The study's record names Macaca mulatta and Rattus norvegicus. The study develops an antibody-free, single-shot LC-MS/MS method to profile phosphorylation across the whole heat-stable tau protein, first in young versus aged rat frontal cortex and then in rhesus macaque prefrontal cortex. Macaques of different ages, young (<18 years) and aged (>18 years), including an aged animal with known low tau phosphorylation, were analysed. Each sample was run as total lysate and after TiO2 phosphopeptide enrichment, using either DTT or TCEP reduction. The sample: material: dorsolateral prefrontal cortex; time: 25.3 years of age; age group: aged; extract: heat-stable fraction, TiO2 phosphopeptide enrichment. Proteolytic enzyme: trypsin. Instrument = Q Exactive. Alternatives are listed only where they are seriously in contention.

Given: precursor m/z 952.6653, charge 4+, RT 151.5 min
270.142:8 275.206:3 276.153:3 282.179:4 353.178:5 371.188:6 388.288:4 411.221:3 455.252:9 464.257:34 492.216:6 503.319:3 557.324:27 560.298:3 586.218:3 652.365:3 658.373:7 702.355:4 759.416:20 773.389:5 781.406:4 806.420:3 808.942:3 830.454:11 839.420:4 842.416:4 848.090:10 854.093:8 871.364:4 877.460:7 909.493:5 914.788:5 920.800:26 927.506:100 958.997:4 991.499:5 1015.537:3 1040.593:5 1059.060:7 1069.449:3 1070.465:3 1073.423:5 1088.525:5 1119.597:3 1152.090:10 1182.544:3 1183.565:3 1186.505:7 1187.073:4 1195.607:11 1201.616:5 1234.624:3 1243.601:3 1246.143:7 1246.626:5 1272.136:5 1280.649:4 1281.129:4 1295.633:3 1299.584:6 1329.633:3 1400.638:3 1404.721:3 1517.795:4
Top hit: GHDLS[Phospho]PLASDILTNTS[Phospho]GSM[Oxidation]DEGDDYLPATTPALEK
ID confidence: less likely, 30%
Competing matches: GHDLS[Phospho]PLASDILTNTSGS[Phospho]M[Oxidation]DEGDDYLPATTPALEK, less likely, 25%; GHDLS[Phospho]PLASDILTNT[Phospho]SGSM[Oxidation]DEGDDYLPATTPALEK, less likely, 15%; GHDLS[Phospho]PLASDILTNTSGSM[Oxidation]DEGDDY[Phospho]LPATTPALEK, less likely, 15%; something unlisted, less likely, 15%
The fragments leave the site open.
Observed mass: 3806.632 Da
Peaks accounted for for the first candidate: 276.15 y2 | 557.32 y5 | 658.37 y6 | 759.42 y7 | 830.45 y8 | 927.51 y9 | 464.26 y9 2+ | 1040.59 y10 | 871.36 b8 | 1073.42 b10 | 1186.51 b11 | 1299.58 b12 | 1400.64 b13 | 909.49 y9-H2O | 455.25 y9-H2O 2+ | 492.22 b5-H3PO4 | 702.36 b7-H3PO4 | 773.39 b8-H3PO4 | 1088.53 b11-H3PO4 | 1201.62 b12-H3PO4 | 270.14 PAT internal | 282.18 PLA internal | 371.19 PATT internal | 411.22 PALE internal